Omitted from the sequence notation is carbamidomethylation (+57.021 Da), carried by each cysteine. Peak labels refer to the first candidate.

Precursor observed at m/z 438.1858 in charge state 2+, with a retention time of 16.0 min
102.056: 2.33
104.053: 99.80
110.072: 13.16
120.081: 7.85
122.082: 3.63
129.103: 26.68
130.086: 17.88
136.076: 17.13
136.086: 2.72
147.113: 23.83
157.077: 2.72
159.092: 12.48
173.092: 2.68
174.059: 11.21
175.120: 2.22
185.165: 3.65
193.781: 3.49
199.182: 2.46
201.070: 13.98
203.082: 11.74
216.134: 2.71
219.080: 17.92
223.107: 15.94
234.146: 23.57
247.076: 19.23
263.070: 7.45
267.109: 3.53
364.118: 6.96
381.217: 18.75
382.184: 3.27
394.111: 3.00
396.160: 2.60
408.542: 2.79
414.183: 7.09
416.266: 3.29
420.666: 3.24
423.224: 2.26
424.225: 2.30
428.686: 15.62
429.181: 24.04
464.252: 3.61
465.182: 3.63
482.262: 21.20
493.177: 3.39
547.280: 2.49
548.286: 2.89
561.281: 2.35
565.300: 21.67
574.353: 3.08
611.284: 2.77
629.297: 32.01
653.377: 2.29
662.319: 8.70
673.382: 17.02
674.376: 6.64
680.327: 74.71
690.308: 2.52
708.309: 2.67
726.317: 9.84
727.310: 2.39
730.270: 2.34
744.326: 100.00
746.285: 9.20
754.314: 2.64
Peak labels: y1 = 147.113, y2 = 234.146, y3 = 381.217, y4 = 482.262, y5 = 629.297, y6 = 744.326, b2 = 247.076, b3 = 394.111, y1-H2O = 129.103, y1-NH3 = 130.086, y2-H2O = 216.134, y4-H2O = 464.252, y5-CH4SO = 565.300, y5-H2O = 611.284, y6-CH4SO = 680.327, y6-H2O = 726.317, a2 = 219.080, prec-H2O++ = 429.181, internal-DM[Oxidation] = 263.070, internal-DM[Oxidation]T = 364.118, internal-M[Oxidation]TF = 396.160, imm. M = 104.053, imm. F = 120.081
Peptide matches:
1. MDM[Oxidation]TFSK (0.99)
Mods: oxidation on M3
Elemental formula: C36H58N8O13S2
Theoretical neutral mass: 874.3565 Da
Error: +0.7 ppm
Bond coverage: 6 of 6
From protein: Apolipoprotein B-100 (APOB, P04114)
Observed mass: 874.357 Da
Order not fixed by the main ion series: none

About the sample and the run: The sample was prepared from Homo sapiens. Digestion enzyme: trypsin. Which fragmentation method? HCD.